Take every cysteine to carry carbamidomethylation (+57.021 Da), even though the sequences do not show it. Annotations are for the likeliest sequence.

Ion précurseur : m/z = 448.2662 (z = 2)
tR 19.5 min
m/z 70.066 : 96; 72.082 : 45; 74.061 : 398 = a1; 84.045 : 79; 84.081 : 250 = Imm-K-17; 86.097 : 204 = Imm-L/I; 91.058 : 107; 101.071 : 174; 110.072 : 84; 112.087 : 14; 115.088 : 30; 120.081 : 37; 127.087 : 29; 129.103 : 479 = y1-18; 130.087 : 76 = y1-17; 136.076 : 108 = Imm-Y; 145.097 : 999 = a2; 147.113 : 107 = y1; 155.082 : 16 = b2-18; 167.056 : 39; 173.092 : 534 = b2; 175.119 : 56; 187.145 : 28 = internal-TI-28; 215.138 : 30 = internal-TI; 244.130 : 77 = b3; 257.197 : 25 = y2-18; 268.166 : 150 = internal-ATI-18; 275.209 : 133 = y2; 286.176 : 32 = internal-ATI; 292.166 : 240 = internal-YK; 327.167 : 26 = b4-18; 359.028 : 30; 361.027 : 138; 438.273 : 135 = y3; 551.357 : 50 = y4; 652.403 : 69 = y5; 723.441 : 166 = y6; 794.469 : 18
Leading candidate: TAATIYKK (99%)
Modifications: none | Elemental formula: C41H70N10O12 | Precursor error: +0.4 ppm | Cleavages seen: 6 of 7 | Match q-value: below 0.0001 | From protein: Ras-related protein RABB1c (RABB1C, P92963) | Species: Arabidopsis thaliana | Residues whose order the peaks leave open: T1-A2

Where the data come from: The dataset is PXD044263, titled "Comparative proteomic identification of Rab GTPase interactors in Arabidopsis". The sample under study is from Arabidopsis thaliana. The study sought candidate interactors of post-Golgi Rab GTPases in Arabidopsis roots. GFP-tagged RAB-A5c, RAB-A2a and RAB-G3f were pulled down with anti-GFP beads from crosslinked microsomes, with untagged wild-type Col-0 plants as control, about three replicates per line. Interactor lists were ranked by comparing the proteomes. Experimental condition: strain: Col-0; material: roots; treatment: naphthyl acetic acid; dose: 5 µM; time: 3 days after treatment (17 days growth); medium: 0.3x Murashige and Skoog, 1% sucrose, liquid; extract: anti-GFP co-immunoprecipitation of crosslinked microsomes. Digestion of the proteins employed trypsin. Mass spectrometer: Q Exactive.